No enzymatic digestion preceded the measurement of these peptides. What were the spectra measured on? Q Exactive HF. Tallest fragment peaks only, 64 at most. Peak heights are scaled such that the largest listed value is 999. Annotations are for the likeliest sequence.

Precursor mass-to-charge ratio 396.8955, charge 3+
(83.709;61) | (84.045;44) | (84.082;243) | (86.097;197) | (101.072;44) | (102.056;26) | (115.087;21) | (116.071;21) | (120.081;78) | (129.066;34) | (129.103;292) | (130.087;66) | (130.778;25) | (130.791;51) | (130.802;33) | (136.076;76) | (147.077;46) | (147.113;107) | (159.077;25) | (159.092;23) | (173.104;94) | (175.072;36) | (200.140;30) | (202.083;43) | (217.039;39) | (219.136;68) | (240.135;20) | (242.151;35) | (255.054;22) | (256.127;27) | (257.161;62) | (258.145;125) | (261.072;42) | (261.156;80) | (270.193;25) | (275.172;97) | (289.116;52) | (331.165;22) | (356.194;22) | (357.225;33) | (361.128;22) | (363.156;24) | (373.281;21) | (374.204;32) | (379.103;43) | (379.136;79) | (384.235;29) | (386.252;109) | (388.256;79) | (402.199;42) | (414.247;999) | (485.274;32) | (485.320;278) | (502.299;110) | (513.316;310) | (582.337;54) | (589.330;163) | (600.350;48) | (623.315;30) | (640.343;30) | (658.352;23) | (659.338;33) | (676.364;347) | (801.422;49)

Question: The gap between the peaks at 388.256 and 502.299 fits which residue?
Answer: The spacing comes out at 114.043. That corresponds to asparagine (N), residue mass 114.043.

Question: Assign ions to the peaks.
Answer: 147.113 = y1 | 275.172 = y2 | 388.256 = y3 | 502.299 = y4 | 589.330 = y5 | 676.364 = y6 | 270.193 = b2 | 357.225 = b3 | 414.247 = b4 | 513.316 = b5 | 257.161 = b5^2 | 600.350 = b6 | 801.422 = b8 | 129.103 = y1-H2O | 130.087 = y1-NH3 | 258.145 = y2-NH3 | 485.274 = y4-NH3 | 658.352 = y6-H2O | 659.338 = y6-NH3 | 582.337 = b6-H2O | 386.252 = a4 | 485.320 = a5 | 147.077 = int SS-CO | 175.072 = int SS | 202.083 = int SN | 242.151 = int IQ | 289.116 = int SSN | 356.194 = int NIQ | 402.199 = int SSNI | 84.045 = imm(Q-NH3) | 84.082 = imm(K-NH3) | 86.097 = imm(L/I) | 101.072 = imm(Q)

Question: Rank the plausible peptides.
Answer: RLSGVSSNIQK, probability 0.99

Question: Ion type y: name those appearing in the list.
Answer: y1, y2, y3, y4, y5 and y6.

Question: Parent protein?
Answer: Rho GTPase-activating protein 30 (ARHGAP30, Q7Z6I6), residues 55 to 65.